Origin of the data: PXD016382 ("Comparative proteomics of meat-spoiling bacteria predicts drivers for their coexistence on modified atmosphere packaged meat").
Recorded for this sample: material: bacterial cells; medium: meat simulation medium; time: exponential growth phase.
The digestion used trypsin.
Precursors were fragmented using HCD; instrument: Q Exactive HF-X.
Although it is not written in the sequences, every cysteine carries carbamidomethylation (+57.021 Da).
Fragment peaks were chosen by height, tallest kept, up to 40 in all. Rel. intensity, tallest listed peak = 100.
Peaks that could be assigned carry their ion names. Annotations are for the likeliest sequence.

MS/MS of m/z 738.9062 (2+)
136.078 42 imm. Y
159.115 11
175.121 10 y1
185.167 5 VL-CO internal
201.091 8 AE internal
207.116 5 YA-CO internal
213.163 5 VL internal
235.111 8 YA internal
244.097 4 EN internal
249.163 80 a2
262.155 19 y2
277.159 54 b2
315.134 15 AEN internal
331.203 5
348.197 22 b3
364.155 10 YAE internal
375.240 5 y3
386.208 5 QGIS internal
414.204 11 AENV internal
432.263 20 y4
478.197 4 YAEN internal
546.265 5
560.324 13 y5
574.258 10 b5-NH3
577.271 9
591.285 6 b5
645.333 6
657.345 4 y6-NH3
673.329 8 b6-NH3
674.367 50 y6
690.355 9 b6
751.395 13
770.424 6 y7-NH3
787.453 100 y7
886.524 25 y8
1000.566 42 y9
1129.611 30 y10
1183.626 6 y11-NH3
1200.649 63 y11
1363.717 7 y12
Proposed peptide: IYAENVLNQGISR
Reliability: confident, 99%
Modifications: none
Error: +16.7 ppm
Intensity explained: 94%
Cleavages seen: 12 of 12
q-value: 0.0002
Protein: S-ribosylhomocysteine lyase (luxS, A0A1D2LQ15)
Species: Brochothrix thermosphacta
Measured neutral mass: 1475.798 Da
Order not fixed by the main ion series: none